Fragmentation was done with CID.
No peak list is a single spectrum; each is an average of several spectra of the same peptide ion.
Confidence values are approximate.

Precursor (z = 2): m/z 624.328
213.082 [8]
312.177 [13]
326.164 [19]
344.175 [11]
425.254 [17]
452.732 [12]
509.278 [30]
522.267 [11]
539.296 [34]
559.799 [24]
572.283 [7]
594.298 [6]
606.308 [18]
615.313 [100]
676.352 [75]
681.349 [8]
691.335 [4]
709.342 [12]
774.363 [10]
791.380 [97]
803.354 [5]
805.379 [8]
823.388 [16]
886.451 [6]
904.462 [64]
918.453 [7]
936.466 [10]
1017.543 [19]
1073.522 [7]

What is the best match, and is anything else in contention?
1. ETLLDHNIHR - confident

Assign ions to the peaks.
{"y2": 312.177, "y3": 425.254, "y4": 539.296, "y5": 676.352, "y6": 791.380, "y7": 904.462, "y7++": 452.732, "y8": 1017.543, "y8++": 509.278, "y9++": 559.799, "b3": 344.175, "b5": 572.283, "b6": 709.342, "b7": 823.388, "b8": 936.466, "b9": 1073.522, "y4-NH3": 522.267, "y6-NH3": 774.363, "y7-H2O": 886.451, "b2-H2O": 213.082, "b3-H2O": 326.164, "b6-H2O": 691.335, "b7-H2O": 805.379, "b8-H2O": 918.453, "a6": 681.349, "precursor-H2O++": 615.313}